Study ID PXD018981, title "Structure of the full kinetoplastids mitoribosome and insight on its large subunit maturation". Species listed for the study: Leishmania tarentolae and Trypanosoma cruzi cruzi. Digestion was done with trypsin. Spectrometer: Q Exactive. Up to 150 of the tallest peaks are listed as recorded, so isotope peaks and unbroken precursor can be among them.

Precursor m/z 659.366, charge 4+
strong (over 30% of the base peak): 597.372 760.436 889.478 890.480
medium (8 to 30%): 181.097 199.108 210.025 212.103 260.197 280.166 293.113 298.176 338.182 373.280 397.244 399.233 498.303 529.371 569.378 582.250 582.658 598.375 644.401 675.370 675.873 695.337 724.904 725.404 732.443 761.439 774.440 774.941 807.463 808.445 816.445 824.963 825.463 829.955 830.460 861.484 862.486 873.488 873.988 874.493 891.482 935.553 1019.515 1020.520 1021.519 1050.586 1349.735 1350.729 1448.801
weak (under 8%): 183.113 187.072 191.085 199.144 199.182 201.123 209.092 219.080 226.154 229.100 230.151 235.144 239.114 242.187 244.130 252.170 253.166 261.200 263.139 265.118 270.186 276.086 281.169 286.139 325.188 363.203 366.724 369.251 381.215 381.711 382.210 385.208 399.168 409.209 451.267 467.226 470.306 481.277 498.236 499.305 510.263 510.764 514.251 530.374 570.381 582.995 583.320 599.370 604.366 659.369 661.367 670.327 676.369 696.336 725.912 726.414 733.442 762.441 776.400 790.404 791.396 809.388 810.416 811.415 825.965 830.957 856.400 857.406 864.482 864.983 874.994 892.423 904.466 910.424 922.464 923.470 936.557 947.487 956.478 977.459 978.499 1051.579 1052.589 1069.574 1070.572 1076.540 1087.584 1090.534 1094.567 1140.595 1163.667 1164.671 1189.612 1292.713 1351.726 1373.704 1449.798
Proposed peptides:
* IREVVYEPTVVGELDKYDGVLLK (prob. 99%)
Mods: none
Formula: C121H196N28O37
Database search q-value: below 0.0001
Protein: Large ribosomal subunit protein bL21m (LtaPh_1407700, A0A640KH80)
Location: 118-140
Observed mass: 2633.435 Da
Order not shown by the fragments: I1-E3, G19-V20, L22-K23
Matched peaks: internal PT-18 (181.097); internal TV-18 (183.113); internal GE (187.072); internal PT (199.108); internal VV (199.144); internal TV (201.123); internal VY-28 (235.144); y2-18 (242.187); internal DK (244.130); b2-17 (253.166); y2 (260.197); y2 13C (261.200); internal VY (263.139); internal YE-28 (265.118); internal PTV-18 (280.166); internal PTV-18 13C (281.169); internal VGE (286.139); internal YE (293.113); internal PTV (298.176); y3 (373.280); b3-17 (382.210); internal VVGE (385.208); internal PTVV (397.244); b3 (399.233); a4 (470.306); b4-17 (481.277); b4 (498.303); b4 13C (499.305); y5 (529.371); y5 13C (530.374); a5 (569.378); a5 13C (570.381); y16(3+) (582.658); y16(3+) 13C (582.995); b5 (597.372); b5 13C (598.375); y6 (644.401); prec(4+) (659.369); y12(2+) (675.370); y12(2+) 13C (675.873); y12(2+) 13C2 (676.369); y13(2+) (724.904); y13(2+) 13C (725.404); y13(2+) 13C2 (725.912); y13(2+) 13C3 (726.414); a6 (732.443); a6 13C (733.442); b6 (760.436); b6 13C (761.439); b6 13C2 (762.441); y14(2+) (774.440); y14(2+) 13C (774.941); y7 (807.463); y15-17(2+) (816.445); y15(2+) (824.963); y15(2+) 13C (825.463); y15(2+) 13C2 (825.965); a7 (861.484); a7 13C (862.486); y16-18(2+) (864.482); y16-18(2+) 13C (864.983); y16(2+) (873.488); y16(2+) 13C (873.988); y16(2+) 13C2 (874.493); y16(2+) 13C3 (874.994); b7 (889.478); b7 13C (890.480); b7 13C2 (891.482); y8 (935.553); y8 13C (936.557); y9 (1050.586); b9-18 (1069.574); b9-18 13C (1070.572); b9 (1087.584); y10 (1163.667); y10 13C (1164.671); y11 (1292.713); y12 (1349.735); y12 13C (1350.729); y12 13C2 (1351.726); y13 (1448.801); y13 13C (1449.798)
Likely co-fragmented peptide: THVLEDNTVSMIPKHELEKFMPDISLGSK, charge 5, m/z 659.94; its peaks: b2 (239.114); b3 (338.182); b4 (451.267); y6 (604.366); b6 (695.337); b8 (910.424); y9 (947.487)